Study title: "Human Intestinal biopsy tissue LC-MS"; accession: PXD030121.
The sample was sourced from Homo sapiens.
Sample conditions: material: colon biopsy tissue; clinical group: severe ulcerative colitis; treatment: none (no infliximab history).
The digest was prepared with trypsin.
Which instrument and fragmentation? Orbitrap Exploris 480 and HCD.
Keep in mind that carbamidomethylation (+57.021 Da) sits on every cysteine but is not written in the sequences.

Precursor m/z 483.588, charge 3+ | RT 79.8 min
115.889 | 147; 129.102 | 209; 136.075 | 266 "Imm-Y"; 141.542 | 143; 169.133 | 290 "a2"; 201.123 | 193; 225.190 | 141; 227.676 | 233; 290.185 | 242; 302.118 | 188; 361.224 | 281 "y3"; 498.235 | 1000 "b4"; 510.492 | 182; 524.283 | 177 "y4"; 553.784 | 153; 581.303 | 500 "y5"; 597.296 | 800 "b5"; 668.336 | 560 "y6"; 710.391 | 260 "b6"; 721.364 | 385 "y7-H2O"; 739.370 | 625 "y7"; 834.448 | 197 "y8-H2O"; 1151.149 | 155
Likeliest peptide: PVWDVLASGYVSR, very strong
Modified residues: none; Calculated monoisotopic mass: 1447.7460 Da; Intensity explained: 73%; Bonds covered: 7 of 12; Species: Homo sapiens; Peptide ends: one end was not made by the enzyme